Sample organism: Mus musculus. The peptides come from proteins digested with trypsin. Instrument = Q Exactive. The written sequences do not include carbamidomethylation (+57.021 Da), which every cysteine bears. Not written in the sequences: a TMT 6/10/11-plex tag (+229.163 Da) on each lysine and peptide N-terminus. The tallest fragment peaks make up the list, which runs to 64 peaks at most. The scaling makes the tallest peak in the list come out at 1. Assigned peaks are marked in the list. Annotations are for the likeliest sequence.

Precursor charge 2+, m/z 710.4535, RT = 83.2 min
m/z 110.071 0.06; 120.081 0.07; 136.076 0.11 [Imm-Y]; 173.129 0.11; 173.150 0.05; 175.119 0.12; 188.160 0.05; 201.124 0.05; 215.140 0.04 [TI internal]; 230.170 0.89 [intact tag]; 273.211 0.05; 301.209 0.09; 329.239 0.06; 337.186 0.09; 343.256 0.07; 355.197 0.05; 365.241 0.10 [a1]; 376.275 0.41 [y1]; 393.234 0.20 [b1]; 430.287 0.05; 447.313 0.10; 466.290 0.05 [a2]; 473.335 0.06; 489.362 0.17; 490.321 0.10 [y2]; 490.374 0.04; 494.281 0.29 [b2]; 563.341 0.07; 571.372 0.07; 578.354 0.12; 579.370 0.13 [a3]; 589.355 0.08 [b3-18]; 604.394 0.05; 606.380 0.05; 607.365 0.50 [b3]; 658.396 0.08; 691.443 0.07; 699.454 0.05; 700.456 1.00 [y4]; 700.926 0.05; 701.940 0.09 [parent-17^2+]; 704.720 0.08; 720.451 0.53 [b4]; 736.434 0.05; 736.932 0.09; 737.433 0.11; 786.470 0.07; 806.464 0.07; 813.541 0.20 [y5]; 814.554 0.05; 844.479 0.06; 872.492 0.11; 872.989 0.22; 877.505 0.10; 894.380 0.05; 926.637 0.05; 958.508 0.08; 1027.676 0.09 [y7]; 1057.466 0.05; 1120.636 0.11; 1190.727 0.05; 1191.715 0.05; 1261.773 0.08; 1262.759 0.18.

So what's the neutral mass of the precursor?
1418.892 Da, obtained as 2 × (m/z − 1.00728).

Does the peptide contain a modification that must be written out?
No, nothing to report.

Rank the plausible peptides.
YTIIPLNK
Confidence in the match: 99%
Runners-up: -

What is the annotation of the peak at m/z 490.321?
You are looking at y2 at m/z 490.321, which corresponds to the last 2 residues (NK), charge 1+.